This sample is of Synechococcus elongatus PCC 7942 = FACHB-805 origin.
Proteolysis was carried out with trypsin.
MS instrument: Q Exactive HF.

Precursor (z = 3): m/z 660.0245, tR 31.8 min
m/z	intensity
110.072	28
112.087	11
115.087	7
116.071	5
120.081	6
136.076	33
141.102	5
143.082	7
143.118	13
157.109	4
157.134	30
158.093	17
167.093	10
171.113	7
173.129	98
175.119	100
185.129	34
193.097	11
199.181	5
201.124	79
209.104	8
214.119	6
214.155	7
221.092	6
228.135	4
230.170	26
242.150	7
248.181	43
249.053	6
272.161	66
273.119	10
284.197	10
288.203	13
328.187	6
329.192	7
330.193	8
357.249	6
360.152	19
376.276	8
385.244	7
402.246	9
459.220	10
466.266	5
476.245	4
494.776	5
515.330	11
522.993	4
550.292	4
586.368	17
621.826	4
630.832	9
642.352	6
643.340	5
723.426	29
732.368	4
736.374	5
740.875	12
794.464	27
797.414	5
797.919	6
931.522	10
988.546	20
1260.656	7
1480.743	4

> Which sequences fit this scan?
TVAIIGYGSQGHAHALNLR [0.99]

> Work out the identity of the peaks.
110.072 imm H
112.087 imm R-NH3
136.076 imm Y
143.118 internal-VA-CO
157.109 y1-H2O
157.134 internal-AI-CO
158.093 y1-NH3
171.113 internal-VA
173.129 a2
175.119 y1
185.129 internal-AI
193.097 internal-GY-CO
201.124 b2
209.104 internal-HA
221.092 internal-GY
228.135 internal-LN
272.161 b3
273.119 internal-GSQ
284.197 internal-VAI
288.203 y2
357.249 a4
385.244 b4
402.246 y3
466.266 y8++
494.776 y9++
515.330 y4
550.292 y10-NH3++
586.368 y5
621.826 y12-H2O++
630.832 y12++
723.426 y6
732.368 b15++
740.875 y14++
794.464 y7
797.414 y15++
797.919 y15++ isotope
931.522 y8
988.546 y9
1260.656 y12
1480.743 y14

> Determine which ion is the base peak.
Ion: y1. m/z: 175.119. Corresponds to the last residue (R), charge 1+.

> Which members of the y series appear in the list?
y1, y2, y3, y4, y5, y6, y7, y8, y9, y12, y14 and y15.